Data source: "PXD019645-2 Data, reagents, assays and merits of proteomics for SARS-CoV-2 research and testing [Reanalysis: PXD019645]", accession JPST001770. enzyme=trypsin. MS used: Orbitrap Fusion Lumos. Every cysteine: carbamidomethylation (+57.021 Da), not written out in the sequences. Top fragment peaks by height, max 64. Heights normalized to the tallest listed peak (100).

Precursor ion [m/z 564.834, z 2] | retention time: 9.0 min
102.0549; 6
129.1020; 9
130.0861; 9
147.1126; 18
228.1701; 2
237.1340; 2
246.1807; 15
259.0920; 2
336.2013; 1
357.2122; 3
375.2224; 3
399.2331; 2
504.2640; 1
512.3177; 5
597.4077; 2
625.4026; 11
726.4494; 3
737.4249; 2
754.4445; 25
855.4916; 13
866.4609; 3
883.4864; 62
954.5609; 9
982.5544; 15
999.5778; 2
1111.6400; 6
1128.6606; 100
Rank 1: RIELLEEVK
Posterior probability: 0.99
Modified residues: none; Monoisotopic mass: 1127.6550 Da; Matched intensity: 96%; Precursor neutral mass: 1127.653 Da
Ions assigned:
| m/z | ion |
|---|---|
| 102.05 | imm. E |
| 129.10 | y1-18 |
| 130.09 | y1-17 |
| 147.11 | y1 |
| 228.17 | y2-18 |
| 246.18 | y2 |
| 259.09 | int EE |
| 357.21 | y3-18 |
| 375.22 | y3 |
| 399.23 | b3 |
| 504.26 | y4 |
| 512.32 | b4 |
| 597.41 | a5 |
| 625.40 | b5 |
| 726.45 | a6 |
| 737.42 | b6-17 |
| 754.44 | b6 |
| 855.49 | a7 |
| 866.46 | b7-17 |
| 883.49 | b7 |
| 954.56 | a8 |
| 982.55 | b8 |
| 1128.66 | prec |